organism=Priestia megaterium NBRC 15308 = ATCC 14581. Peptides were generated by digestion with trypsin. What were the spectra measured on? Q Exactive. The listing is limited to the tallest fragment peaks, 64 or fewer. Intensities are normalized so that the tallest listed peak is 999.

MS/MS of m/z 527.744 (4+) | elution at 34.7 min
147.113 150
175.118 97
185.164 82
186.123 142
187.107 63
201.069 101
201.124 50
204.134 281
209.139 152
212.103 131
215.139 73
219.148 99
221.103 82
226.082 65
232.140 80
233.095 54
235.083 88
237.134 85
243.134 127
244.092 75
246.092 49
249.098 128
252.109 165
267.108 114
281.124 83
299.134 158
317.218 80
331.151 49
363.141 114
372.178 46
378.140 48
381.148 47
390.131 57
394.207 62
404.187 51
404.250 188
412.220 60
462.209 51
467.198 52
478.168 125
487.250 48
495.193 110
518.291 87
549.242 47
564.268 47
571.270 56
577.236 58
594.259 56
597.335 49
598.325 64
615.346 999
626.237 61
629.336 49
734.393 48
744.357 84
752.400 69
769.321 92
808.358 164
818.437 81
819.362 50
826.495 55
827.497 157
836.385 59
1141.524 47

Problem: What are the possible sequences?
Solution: MNENHVLEMEEHPNSLGK
Confidence in the match: very strong

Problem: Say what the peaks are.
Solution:
147.113,y1
204.134,y2
317.218,y3
404.250,y4
518.291,y5
615.346,y6
752.400,y7
1141.524,y10
571.270,y10^2
246.092,b2
626.237,b5
186.123,y2-H2O
187.107,y2-NH3
597.335,y6-H2O
598.325,y6-NH3
734.393,y7-H2O
281.124,internal-PNS-H2O
299.134,internal-PNS
363.141,internal-ENH-H2O
381.148,internal-ENH
390.131,internal-EME
412.220,internal-PNSL
495.193,internal-NENH

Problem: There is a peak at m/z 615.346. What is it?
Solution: The ion at m/z 615.346 is y6, corresponding to the last 6 residues (PNSLGK), charge 1+.

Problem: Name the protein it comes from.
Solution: Asp23 family protein (BG04_1377, A0A0B6AAN8), residues 1 to 18.

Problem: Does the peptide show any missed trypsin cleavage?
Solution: None were missed.

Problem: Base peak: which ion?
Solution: The ion at m/z 615.346 is y6, corresponding to the last 6 residues (PNSLGK), charge 1+.